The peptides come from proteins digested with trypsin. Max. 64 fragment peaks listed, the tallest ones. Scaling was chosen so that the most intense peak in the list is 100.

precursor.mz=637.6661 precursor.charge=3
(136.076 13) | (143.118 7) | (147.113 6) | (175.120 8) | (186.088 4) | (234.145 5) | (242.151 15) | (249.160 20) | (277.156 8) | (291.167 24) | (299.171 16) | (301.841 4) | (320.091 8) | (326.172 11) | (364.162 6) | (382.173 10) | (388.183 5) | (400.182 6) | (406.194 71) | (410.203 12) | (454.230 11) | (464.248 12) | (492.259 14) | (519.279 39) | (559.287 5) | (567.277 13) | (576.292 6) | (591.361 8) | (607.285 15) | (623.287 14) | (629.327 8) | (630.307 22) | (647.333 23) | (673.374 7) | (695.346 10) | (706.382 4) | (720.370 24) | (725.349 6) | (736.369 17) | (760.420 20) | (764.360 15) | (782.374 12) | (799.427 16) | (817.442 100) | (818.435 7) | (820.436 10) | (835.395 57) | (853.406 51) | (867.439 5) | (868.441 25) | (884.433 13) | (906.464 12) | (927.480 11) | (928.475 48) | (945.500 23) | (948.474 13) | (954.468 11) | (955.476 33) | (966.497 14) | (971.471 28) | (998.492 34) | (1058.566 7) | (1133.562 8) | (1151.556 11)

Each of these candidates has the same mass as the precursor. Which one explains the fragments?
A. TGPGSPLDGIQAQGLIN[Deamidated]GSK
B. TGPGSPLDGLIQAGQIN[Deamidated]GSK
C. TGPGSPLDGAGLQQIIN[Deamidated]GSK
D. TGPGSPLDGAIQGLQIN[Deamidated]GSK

The answer is D. For the b and y ions, the match counts are 9 for A, 9 for B, 12 for C and 14 for D.

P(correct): 99%
Peaks accounted for: 147.11 = y1, 186.09 = internal QG, 234.15 = y2, 242.15 = internal IQ, 291.17 = y3, 299.17 = internal IQG, 326.17 = internal PLD, 382.17 = b5-H2O, 388.18 = y4-H2O, 400.18 = b5, 406.19 = y4, 454.23 = internal PLDGA, 464.25 = y9-H2O++, 519.28 = y5, 567.28 = internal PGSPLD, 629.33 = y6-H2O, 630.31 = y6-NH3, 647.33 = y6, 725.35 = b8, 760.42 = y7, 764.36 = b9-H2O, 782.37 = b9, 799.43 = y8-H2O, 817.44 = y8, 835.40 = b10-H2O, 853.41 = b10, 868.44 = y18-NH3++, 927.48 = y9-H2O, 928.48 = y9-NH3, 945.50 = y9, 948.47 = b11-H2O, 966.50 = b11, 1133.56 = b13-H2O